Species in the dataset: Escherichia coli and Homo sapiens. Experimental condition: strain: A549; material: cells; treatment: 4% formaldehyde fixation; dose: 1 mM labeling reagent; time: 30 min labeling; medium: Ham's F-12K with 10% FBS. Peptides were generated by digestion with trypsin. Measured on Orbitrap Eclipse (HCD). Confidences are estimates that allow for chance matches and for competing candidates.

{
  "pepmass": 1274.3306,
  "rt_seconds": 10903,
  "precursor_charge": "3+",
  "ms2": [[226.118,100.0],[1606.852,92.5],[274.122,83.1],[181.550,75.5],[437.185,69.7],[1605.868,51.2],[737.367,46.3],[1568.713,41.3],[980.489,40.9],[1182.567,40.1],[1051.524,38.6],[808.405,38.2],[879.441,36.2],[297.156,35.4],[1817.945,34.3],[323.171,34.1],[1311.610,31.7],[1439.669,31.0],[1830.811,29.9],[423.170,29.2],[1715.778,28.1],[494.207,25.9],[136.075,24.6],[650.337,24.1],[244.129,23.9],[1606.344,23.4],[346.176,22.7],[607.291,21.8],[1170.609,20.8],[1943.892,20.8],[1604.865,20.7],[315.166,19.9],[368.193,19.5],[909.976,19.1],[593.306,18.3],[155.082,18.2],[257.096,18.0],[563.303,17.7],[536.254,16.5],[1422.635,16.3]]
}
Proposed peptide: ATAAPAGAPPQPQDLEFTKLPN(deam)GLVIASLENYSPVSR [very low]
Observed mass: 3819.970 Da
Fragment matches:
b3-H2O: 226.118
y29++: 1605.868
b4-H2O: 297.156
internal PPQ: 323.171
imm Y: 136.075
b3: 244.129
y6-NH3++: 346.176
y15: 1604.865
b4: 315.166
b8-H2O: 593.306
b2-H2O: 155.082